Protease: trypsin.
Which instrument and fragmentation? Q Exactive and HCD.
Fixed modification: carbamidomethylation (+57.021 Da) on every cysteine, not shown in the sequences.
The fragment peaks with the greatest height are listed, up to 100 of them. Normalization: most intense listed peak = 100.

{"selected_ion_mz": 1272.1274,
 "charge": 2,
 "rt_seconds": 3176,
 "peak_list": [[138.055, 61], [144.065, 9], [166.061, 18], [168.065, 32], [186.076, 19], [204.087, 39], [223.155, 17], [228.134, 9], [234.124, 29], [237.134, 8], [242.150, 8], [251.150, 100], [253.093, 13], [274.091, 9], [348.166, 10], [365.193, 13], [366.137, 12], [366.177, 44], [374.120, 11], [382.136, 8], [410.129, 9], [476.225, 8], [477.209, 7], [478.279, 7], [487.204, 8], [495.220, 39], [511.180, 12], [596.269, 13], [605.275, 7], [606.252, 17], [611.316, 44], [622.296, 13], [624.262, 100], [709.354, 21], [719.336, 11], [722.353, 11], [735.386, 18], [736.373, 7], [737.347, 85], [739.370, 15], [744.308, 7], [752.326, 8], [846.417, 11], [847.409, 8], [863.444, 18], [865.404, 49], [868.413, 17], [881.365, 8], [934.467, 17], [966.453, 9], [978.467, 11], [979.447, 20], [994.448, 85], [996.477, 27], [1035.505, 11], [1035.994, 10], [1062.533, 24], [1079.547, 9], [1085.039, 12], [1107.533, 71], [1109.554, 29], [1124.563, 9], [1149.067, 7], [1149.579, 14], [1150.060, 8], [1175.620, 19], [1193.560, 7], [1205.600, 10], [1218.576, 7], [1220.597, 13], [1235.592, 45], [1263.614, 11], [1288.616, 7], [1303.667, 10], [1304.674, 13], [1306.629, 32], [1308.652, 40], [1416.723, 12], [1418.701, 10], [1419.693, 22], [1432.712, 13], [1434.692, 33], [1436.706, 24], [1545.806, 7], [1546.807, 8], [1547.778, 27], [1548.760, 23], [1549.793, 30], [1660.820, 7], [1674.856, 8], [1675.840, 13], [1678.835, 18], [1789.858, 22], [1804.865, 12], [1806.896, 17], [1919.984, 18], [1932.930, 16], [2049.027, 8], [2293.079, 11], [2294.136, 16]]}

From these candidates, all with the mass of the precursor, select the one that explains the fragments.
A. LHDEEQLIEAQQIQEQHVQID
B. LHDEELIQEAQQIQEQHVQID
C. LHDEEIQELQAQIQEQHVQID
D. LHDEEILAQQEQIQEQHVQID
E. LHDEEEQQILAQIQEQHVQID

Result: C, LHDEEIQELQAQIQEQHVQID.

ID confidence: confident, 99%
Assigned peaks: {"223.155": "a2", "228.134": "int VQ", "237.134": "int HV", "242.150": "int IQ", "251.150": "b2", "253.093": "int HD", "348.166": "b3-H2O", "365.193": "int QHV", "366.177": "b3", "374.120": "int DEE", "382.136": "int HDE", "477.209": "b4-H2O", "478.279": "int HVQI", "487.204": "int DEEI", "495.220": "b4", "511.180": "int HDEE", "596.269": "a5", "606.252": "b5-H2O", "611.316": "y5", "624.262": "b5", "709.354": "a6", "719.336": "b6-H2O", "722.353": "y6-NH3", "737.347": "b6", "739.370": "y6", "865.404": "b7", "868.413": "y7", "966.453": "a8", "978.467": "y8-H2O", "979.447": "y8-NH3", "994.448": "b8", "996.477": "y8", "1035.505": "b17^2+", "1085.039": "b18^2+", "1107.533": "b9", "1109.554": "y9", "1149.067": "b19^2+", "1205.600": "b20^2+", "1218.576": "b10-NH3", "1220.597": "y10-NH3", "1235.592": "b10", "1263.614": "parent-NH3^2+", "1288.616": "b11-H2O", "1306.629": "b11", "1308.652": "y11", "1418.701": "y12-H2O", "1419.693": "y12-NH3", "1434.692": "b12", "1436.706": "y12", "1547.778": "b13", "1549.793": "y13", "1660.820": "y14-H2O", "1675.840": "b14", "1678.835": "y14", "1789.858": "y15-NH3", "1804.865": "b15", "1806.896": "y15", "1919.984": "y16", "1932.930": "b16", "2049.027": "y17", "2293.079": "y19"}